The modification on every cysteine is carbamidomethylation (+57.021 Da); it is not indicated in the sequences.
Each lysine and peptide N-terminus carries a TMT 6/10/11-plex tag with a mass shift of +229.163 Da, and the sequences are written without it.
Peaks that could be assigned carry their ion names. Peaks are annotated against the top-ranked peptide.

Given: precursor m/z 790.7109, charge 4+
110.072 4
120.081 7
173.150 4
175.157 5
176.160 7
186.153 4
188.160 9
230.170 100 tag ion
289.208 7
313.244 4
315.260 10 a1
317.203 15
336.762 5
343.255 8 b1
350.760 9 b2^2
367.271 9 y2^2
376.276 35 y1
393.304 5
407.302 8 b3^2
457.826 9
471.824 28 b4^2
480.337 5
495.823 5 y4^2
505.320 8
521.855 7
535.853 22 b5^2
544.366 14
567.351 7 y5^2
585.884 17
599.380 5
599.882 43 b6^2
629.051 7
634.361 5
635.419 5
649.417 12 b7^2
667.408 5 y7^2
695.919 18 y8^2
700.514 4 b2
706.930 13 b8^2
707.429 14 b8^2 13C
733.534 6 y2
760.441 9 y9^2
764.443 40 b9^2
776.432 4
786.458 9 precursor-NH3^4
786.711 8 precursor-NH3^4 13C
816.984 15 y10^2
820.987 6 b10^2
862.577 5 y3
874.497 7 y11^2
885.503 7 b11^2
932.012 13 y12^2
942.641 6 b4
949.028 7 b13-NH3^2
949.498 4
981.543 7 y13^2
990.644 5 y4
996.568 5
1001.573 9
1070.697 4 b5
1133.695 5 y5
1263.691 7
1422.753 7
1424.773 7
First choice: IKLEQQVDDLEGSLE(me)QEKK [90%]
Elemental formula: C128[13C]16H243N29[15N]4O44
Calculated monoisotopic mass: 3158.8210 Da
Precursor mass error: -2.1 ppm
Explained intensity: 72%
Bond coverage: 17 of 18
Precursor neutral mass: 3158.814 Da
Order not shown by the fragments: S13-L14

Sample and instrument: The sample was sourced from Mus musculus. Sample conditions: strain: C57BL/6 background; material: tibialis anterior muscle; health: mixed: healthy and Duchenne muscular dystrophy models; time: 16 weeks of age; multiplexed genotypes: wild type, mdx, mdx52 (3 mice each); fraction: IEF fraction 60. The peptides come from proteins digested with trypsin. Fragmentation: HCD; instrument: Q Exactive.